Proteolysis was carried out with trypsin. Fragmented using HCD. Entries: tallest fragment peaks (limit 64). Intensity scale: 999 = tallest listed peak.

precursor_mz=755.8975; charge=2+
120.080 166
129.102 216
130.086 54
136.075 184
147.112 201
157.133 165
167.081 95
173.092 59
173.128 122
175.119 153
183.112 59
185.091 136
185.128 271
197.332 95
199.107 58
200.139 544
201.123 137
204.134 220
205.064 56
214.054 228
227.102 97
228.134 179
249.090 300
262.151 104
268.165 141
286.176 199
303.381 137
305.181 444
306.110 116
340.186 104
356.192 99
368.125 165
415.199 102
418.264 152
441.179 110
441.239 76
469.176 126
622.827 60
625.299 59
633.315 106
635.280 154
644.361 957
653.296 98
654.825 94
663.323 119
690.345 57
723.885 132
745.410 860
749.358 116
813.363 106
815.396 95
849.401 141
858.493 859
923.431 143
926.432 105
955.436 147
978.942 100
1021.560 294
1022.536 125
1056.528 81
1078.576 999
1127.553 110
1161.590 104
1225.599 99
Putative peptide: LATM[Oxidation]GYITPEITGK
How sure: confident, 99%
PTMs: oxidation on M4
Chemical formula: C67H111N15O22S
Calculated mass: 1509.7749 Da
Error: +3.7 ppm
Bonds covered: 11 of 13
Neutral mass: 1509.780 Da
Ion assignments: 147.11 [y(1)], 204.13 [y(2)], 305.18 [y(3)], 418.26 [y(4)], 644.36 [y(6)], 745.41 [y(7)], 858.49 [y(8)], 1021.56 [y(9)], 1078.58 [y(10)], 185.13 [b(2)], 286.18 [b(3)], 653.30 [b(6)], 129.10 [y(1)-H2O], 130.09 [y(1)-NH3], 654.83 [y(12)-H2O++], 690.35 [y(13)-H2O++], 268.17 [b(3)-H2O], 415.20 [b(4)-H2O], 635.28 [b(6)-H2O], 157.13 [a(2)], 625.30 [a(6)], 173.09 [int. AT], 199.11 [int. TP], 205.06 [int. M[Oxidation]G], 227.10 [int. PE], 249.09 [int. TM[Oxidation]], 306.11 [int. TM[Oxidation]G], 340.19 [int. PEI], 368.13 [int. M[Oxidation]GY], 469.18 [int. TM[Oxidation]GY], 136.08 [imm Y]